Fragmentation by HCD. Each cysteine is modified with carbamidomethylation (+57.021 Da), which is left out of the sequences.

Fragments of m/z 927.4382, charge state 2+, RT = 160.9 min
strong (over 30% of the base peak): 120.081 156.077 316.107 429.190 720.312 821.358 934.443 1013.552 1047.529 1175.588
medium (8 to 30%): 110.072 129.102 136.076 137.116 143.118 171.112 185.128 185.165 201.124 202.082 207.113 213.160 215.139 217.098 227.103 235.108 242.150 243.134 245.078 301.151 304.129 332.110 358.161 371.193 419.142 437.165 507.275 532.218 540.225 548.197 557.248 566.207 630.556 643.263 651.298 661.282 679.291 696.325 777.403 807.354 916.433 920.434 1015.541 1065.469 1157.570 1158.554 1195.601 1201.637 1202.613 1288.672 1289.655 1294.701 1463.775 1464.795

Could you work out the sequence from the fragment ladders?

The precursor's neutral mass is 1852.862 Da, given m/z 927.4382 and charge 2+.

y ions, from the C-terminus, starting at water plus a proton (19.018):
y1 156.077: +137.059 = H
y2 316.107: +160.030 = C(+57.02)
y3 429.190: +113.083 = L/I
y4 557.248: +128.058 = Q
y5 720.312: +163.064 = Y
y6 821.358: +101.046 = T
y7 934.443: +113.085 = L/I
y8 1047.529: +113.086 = L/I
y9 1175.588: +128.059 = Q
y10 1288.672: +113.084 = L/I
Going from the last y ion to the whole peptide (MH+): 565.20 = residues left unassigned

Reading from the N-terminal end, the b series starts at a proton (1.007):
b2 235.108: +234.101 = a gap that fits A + Y, or F + S, or H + P (order open)
b4 437.165: +202.057 = a gap that fits D + S (order open)
b5 566.207: +129.042 = E
b6 679.291: +113.084 = L/I
b7 807.354: +128.063 = Q
b8 920.434: +113.080 = L/I

The steps fix {234.101}{202.057}ELQLLTYQLCH, where a mass stands for residues that they leave open. I and L are not distinguished.

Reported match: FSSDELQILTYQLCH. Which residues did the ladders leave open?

The gap of 234.101 is FS, calculated 234.100.
The gap of 202.057 is SD, calculated 202.059.
Whole peptide: calculated 1852.867 Da, measured 1852.862.

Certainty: 99%
Ions assigned:
  110.072 imm H
  120.081 imm F
  136.076 imm Y
  156.077 y1
  207.113 a2
  215.139 int. LT
  217.098 b2-H2O
  235.108 b2
  242.150 int. LQ
  243.134 int. EL
  245.078 int. DE
  304.129 b3-H2O
  316.107 y2
  332.110 int. SDE
  358.161 int. DEL
  371.193 int. ELQ
  419.142 int. SSDE
  429.190 y3
  437.165 b4
  540.225 y4-NH3
  548.197 b5-H2O
  557.248 y4
  566.207 b5
  651.298 a6
  661.282 b6-H2O
  679.291 b6
  720.312 y5
  807.354 b7
  821.358 y6
  916.433 y7-H2O
  920.434 b8
  934.443 y7
  1047.529 y8
  1157.570 y9-H2O
  1158.554 y9-NH3
  1175.588 y9
  1288.672 y10